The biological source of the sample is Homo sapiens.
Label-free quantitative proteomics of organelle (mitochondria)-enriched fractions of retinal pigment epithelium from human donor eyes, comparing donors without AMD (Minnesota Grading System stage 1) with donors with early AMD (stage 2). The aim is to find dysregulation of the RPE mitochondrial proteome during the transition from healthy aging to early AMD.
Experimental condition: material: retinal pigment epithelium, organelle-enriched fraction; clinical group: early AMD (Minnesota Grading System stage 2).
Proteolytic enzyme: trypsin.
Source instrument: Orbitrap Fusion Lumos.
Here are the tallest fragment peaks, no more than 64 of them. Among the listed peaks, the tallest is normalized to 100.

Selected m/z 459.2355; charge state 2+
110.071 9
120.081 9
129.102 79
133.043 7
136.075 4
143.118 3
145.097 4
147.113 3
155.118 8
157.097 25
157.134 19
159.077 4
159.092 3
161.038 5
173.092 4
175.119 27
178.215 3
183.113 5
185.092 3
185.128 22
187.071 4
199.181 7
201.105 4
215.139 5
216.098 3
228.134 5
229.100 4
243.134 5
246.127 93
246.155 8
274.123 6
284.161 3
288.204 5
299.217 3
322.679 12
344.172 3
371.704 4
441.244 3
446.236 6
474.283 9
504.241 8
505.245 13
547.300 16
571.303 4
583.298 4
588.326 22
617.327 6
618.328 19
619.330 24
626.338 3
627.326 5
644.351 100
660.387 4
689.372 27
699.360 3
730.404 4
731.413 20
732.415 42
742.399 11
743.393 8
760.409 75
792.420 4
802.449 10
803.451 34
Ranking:
  C[Carbamidomethyl]IPSVWR (likely, 75%)
  anything else (long shot, 25%)
Precursor neutral mass: 916.456 Da
Peak assignments: a1+ (133.043) | immonium W (159.092) | y1+ (175.119) | a2+ (246.127) | b2+ (274.123) | int PSV (284.161) | y5++ (322.679) | y2-NH3+ (344.172) | y4+ (547.300) | y5-H2O+ (626.338) | y5-NH3+ (627.326) | y5+ (644.351)